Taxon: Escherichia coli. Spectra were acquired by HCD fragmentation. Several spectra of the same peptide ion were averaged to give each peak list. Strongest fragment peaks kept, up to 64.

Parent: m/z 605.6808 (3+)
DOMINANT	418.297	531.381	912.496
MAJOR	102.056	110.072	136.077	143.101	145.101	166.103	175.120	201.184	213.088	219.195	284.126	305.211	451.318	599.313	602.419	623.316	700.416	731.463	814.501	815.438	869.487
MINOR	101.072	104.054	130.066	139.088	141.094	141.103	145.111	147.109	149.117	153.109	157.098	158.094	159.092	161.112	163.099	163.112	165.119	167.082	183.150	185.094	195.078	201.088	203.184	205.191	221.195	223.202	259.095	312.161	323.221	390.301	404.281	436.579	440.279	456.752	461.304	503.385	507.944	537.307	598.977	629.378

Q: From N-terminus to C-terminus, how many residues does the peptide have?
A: Residue count: 14.

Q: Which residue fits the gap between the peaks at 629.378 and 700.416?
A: Observed difference: 71.038. Matching residue: alanine (A). Residue mass: 71.037.

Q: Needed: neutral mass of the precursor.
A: Evaluating 3 × (m/z − 1.00728) gives 1814.021 Da.

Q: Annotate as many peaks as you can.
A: imm E = 102.06 | y1-17 = 158.09 | y1 = 175.12 | internal APD = 284.13 | intact tag = 305.21 | a1 = 390.30 | b1 = 418.30 | y8^2 = 456.75 | a2 = 503.39 | b2 = 531.38 | b3 = 602.42 | y5 = 629.38 | y6 = 700.42 | b4 = 731.46 | b5-18 = 814.50 | y7 = 815.44 | y8 = 912.50

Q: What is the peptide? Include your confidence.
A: [+304.2054]-LIAETAPDANNLLR
Confidence: 99%

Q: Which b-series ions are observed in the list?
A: b1, b2, b3 and b4.

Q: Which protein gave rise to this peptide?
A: ECA polysaccharide chain length modulation protein (wzzE, P0AG00), residues 163 to 176.